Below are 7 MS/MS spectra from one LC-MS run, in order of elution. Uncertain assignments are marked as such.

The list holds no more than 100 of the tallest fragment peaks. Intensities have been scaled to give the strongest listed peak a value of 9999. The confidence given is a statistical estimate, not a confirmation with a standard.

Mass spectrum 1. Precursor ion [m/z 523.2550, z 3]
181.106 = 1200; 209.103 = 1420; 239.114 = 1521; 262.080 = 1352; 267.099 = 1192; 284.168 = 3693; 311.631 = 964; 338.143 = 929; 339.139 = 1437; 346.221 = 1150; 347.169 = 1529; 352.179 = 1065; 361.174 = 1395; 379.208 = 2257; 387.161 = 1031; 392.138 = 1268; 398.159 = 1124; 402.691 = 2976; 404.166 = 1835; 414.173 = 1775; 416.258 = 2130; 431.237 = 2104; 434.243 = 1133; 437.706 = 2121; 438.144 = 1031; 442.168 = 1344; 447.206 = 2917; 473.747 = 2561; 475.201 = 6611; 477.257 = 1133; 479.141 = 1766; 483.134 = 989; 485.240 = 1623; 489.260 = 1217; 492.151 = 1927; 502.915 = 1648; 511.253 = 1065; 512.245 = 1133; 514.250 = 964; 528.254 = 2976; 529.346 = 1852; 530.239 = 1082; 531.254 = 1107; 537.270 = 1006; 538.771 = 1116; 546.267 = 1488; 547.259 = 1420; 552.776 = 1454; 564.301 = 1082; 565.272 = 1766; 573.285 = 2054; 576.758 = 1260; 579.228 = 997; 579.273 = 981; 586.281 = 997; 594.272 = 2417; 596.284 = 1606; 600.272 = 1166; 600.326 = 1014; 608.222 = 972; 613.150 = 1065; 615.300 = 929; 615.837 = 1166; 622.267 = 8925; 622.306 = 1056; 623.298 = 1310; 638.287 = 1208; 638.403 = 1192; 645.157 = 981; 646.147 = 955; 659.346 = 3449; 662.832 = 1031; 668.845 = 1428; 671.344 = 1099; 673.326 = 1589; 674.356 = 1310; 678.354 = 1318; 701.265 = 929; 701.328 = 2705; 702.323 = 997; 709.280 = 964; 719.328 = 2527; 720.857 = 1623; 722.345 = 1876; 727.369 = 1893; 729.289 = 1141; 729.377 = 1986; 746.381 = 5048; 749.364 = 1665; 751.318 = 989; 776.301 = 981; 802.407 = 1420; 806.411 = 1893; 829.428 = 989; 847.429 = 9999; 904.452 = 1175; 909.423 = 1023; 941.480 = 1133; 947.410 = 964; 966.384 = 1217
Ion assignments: a2 (181.11); b2 (209.10); y2 (284.17); b3 (338.14); b6 2+ (361.17); b7-H2O 2+ (402.69); int HEH (404.17); int EHF (414.17); y3 (431.24); a4 (447.21); y8 2+ (473.75); b4 (475.20); y4-H2O (528.25); y9-NH3 2+ (538.77); y4 (546.27); a5 (594.27); b5 (622.27); y5 (659.35); y11-H2O 2+ (671.34); b12-H2O 2+ (702.32); y6 (746.38); y7-H2O (829.43); y7 (847.43); b8 (909.42)
Plausible peptides:
- AHEHFVTSLDFHK, high, 99%
Calculated monoisotopic mass: 1566.7579 Da | Backbone bonds with an ion: 10 of 12 | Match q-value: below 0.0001 | Cleavage: one end was not made by the enzyme

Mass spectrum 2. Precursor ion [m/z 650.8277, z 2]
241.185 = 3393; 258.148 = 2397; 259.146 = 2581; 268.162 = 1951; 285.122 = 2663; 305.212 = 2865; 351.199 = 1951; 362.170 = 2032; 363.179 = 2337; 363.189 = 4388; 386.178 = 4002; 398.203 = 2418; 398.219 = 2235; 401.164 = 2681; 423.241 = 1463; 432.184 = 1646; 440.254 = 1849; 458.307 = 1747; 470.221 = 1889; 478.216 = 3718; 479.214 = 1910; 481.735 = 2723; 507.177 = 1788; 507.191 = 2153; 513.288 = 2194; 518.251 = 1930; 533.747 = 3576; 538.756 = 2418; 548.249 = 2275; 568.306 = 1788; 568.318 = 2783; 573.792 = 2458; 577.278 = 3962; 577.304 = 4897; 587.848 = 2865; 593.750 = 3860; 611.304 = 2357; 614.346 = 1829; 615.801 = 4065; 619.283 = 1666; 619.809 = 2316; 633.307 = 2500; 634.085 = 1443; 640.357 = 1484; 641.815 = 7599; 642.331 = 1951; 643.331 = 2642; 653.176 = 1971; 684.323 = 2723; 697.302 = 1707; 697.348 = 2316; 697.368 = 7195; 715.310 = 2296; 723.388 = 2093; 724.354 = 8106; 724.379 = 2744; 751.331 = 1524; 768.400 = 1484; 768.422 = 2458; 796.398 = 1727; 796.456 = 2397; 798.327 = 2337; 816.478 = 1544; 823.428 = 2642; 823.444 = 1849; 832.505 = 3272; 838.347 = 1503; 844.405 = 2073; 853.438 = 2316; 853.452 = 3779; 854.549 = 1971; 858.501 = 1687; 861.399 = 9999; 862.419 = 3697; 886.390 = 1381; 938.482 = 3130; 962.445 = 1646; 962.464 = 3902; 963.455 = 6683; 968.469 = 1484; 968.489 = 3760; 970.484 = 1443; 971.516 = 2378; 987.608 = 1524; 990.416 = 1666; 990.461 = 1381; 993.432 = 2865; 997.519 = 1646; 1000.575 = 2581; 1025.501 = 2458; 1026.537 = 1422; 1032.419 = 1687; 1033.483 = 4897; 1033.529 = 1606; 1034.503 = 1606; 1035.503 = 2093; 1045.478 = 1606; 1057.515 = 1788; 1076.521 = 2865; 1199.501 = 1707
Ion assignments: y2-H2O (258.15); b3 (268.16); int FVD (362.17); y3 (363.19); b5 (440.25); y4 (478.22); y8 2+ (481.74); y10 2+ (573.79); y5 (577.28); b6 (577.30); parent-H2O 2+ (641.82); y6 (724.35); b7 (724.38); b8 (823.44); y7 (861.40); b9 (938.48); y8 (962.46); b10 (1025.50); y9 (1033.48)
Plausible peptides:
- (+26)-AGIATHFVDSEK, medium, 65%

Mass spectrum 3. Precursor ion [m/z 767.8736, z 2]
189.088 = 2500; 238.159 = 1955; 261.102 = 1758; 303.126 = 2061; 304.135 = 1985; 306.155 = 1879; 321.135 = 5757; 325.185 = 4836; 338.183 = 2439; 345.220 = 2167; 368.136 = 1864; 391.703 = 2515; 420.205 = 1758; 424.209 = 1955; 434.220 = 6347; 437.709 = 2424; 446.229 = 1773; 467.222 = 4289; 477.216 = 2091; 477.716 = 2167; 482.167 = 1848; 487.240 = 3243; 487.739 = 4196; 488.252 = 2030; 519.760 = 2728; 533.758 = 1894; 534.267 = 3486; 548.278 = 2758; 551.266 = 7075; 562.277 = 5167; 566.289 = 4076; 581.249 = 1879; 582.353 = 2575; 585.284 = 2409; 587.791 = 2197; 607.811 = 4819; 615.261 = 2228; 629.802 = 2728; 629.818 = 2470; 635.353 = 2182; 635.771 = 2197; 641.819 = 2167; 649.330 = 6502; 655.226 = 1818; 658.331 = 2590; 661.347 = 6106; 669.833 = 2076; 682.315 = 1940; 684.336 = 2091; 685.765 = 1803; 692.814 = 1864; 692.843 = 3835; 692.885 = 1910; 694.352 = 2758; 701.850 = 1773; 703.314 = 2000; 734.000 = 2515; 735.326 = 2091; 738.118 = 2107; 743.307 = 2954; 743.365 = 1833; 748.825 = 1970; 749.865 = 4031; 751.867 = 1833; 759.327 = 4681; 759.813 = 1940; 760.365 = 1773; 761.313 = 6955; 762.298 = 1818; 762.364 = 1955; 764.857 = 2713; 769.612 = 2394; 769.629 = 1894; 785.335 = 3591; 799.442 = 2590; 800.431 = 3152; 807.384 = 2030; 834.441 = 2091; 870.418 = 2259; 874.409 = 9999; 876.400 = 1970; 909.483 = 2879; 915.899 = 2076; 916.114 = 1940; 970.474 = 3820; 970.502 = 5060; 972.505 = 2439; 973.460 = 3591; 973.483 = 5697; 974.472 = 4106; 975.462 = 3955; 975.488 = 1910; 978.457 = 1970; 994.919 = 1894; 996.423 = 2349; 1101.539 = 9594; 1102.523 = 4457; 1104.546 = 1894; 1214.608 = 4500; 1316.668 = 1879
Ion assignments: y3-H2O (303.13); y3 (321.14); y4 (434.22); b8 2+ (437.71); b9 2+ (487.24); b10 2+ (551.27); y5 (562.28); b11 2+ (607.81); b12-H2O 2+ (649.33); b12 2+ (658.33); y6 (661.35); b13-H2O 2+ (692.84); b13 2+ (701.85); b7-H2O (743.31); b7 (761.31); b8 (874.41); b9 (973.48); b10 (1101.54); b11 (1214.61)
Plausible peptides:
- KAC(cam)NDATLVQITSN, high, 99%
Calculated monoisotopic mass: 1533.7457 Da | Backbone bonds with an ion: 7 of 13 | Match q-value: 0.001 | Cleavage: one end was not made by the enzyme

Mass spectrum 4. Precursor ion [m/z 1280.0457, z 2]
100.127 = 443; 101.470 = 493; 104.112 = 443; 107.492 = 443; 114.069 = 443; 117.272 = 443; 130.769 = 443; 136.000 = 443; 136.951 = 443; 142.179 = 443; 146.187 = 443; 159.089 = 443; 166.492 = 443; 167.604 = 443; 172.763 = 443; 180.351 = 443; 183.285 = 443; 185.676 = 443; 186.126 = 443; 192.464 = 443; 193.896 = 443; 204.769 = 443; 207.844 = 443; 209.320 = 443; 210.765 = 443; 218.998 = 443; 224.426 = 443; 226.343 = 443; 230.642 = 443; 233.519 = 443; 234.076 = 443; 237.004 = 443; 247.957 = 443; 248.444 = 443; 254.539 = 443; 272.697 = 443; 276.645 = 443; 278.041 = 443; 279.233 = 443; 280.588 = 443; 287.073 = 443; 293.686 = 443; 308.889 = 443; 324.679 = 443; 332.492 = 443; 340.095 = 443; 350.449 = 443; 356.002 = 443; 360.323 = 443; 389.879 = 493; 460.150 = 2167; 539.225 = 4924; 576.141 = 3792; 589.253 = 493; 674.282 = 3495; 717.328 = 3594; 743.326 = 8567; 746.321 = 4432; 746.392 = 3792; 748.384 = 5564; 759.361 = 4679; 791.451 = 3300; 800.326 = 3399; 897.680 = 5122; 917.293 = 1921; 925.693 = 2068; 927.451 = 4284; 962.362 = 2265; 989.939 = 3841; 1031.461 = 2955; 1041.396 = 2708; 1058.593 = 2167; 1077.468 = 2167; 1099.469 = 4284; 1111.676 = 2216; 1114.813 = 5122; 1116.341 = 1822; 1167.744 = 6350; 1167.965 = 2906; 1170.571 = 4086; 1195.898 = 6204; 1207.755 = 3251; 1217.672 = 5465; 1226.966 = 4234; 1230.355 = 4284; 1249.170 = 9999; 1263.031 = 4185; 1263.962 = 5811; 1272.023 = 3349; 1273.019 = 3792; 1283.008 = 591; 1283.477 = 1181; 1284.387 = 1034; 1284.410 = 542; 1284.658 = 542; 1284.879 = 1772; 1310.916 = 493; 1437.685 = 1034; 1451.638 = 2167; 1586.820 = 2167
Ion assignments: b4 (460.15); b6 (674.28); y6 (746.39); b10 (1031.46)
Plausible peptides:
- PSDC(cam)TLASAQC(cam)NEYSEEEELVK, low, 55%

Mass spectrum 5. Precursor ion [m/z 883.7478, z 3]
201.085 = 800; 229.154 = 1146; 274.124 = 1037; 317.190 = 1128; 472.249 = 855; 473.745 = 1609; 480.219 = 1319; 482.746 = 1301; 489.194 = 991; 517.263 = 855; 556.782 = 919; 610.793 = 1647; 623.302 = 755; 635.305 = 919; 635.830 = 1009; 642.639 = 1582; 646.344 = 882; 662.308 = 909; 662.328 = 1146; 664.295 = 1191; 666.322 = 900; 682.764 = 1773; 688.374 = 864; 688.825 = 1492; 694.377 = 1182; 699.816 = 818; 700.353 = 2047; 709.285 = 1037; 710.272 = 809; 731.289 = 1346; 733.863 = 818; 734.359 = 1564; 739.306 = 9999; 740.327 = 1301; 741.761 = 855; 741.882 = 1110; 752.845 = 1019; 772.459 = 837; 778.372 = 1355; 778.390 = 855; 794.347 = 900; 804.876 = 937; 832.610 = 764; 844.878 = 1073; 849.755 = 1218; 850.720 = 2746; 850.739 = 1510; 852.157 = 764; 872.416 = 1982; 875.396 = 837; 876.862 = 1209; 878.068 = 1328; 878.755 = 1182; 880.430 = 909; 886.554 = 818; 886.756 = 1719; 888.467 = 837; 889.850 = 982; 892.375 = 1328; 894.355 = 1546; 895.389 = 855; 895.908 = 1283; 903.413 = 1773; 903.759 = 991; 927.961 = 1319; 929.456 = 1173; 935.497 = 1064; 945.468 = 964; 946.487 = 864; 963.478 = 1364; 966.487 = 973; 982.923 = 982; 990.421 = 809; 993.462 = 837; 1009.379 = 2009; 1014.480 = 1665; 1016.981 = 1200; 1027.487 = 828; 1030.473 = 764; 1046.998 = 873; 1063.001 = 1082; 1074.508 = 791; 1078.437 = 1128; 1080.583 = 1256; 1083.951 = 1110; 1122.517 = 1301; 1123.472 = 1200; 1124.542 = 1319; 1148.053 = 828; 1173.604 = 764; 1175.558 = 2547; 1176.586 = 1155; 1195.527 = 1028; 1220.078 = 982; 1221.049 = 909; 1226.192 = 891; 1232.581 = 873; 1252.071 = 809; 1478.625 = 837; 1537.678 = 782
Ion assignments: b10 2+ (610.79); b5 (664.30); b12 2+ (733.86); b12 2+ isotope (734.36); y6 (794.35); y7 (895.39); y14 2+ (895.91); b15 2+ (927.96); y17 2+ (1074.51)
Plausible peptides:
- HYTVYPPPHQVFTWTQMC(cam)DIK picked at isotope +1, low, 40%

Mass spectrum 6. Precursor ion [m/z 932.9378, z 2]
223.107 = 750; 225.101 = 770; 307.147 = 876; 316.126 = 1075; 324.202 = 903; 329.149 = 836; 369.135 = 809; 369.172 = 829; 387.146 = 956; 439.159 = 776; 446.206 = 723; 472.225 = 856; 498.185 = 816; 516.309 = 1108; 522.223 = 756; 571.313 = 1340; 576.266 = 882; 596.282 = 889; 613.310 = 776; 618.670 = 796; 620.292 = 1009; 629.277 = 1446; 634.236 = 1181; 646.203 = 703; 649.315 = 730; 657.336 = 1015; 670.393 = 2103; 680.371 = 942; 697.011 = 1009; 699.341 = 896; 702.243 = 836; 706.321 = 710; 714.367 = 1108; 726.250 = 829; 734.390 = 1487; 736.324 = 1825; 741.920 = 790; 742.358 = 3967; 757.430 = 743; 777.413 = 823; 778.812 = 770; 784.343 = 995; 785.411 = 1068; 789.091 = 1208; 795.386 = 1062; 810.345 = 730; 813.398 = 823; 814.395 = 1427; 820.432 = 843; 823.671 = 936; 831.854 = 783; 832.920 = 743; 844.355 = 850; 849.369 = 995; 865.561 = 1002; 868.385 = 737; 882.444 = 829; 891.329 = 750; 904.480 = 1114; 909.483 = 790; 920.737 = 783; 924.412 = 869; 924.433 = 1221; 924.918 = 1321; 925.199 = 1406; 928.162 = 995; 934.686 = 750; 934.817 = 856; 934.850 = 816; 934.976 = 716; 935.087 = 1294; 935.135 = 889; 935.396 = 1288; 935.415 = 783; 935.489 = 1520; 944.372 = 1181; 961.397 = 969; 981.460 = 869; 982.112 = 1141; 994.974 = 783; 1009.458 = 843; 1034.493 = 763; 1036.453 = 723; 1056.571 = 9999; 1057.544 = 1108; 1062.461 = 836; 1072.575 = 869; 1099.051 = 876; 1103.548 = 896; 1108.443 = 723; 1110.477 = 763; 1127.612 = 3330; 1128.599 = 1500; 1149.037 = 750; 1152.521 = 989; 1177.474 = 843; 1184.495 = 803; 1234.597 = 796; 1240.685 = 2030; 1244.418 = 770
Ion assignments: y5 (571.31); y6 (670.39); y7 (757.43); y8 (904.48); parent-NH3 2+ (924.43); b8-NH3 (944.37); b8 (961.40); b9 (1108.44); b10-H2O (1177.47); y11 (1234.60)
Plausible peptides:
- IWESDSNEFSVIADPR, low, 40%

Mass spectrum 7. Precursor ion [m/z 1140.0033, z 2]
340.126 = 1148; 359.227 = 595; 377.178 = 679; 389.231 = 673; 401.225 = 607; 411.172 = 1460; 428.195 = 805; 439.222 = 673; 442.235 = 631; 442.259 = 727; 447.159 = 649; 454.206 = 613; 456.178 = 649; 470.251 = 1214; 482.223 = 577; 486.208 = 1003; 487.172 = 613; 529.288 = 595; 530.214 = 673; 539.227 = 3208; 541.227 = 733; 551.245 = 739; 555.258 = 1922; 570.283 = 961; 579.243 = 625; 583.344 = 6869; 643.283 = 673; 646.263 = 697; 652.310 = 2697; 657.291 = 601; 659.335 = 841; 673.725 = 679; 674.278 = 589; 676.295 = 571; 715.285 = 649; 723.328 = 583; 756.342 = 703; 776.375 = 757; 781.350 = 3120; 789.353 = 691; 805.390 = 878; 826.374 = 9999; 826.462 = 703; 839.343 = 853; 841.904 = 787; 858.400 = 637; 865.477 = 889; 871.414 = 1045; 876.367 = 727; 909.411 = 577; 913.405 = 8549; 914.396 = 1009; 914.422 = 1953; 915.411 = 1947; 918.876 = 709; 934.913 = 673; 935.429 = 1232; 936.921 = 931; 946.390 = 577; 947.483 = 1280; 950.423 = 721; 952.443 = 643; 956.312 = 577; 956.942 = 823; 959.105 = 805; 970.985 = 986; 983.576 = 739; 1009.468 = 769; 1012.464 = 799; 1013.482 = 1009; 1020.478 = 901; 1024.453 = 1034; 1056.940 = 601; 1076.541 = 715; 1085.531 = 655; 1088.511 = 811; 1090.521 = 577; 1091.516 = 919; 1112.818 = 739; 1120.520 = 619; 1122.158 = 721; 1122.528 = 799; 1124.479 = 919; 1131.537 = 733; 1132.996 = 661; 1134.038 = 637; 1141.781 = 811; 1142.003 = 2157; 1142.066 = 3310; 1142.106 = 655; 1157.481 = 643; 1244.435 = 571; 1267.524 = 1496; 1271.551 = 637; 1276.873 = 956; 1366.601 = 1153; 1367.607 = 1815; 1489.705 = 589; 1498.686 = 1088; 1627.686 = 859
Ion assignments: b3 (340.13); b4 (411.17); y3 (454.21); b5 (539.23); y4 (555.26); b6 (652.31); b7 (781.35); y7 (826.37); b8 (909.41); y8 (913.41); y16 2+ (934.91); y9 (1012.46); y10-H2O (1122.53); b11 (1267.52); b12 (1366.60); b12 isotope (1367.61); y14 (1627.69)
Plausible peptides:
- C(pyrocam)PVAQLEQDDQVSPSSTFC(cam)K, medium, 70%

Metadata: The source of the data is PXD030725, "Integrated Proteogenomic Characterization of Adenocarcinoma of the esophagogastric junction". Organism: Homo sapiens. Sample conditions: material: esophagogastric junction tissue. Cleavage enzyme: trypsin. Acquisition was done on autoflex.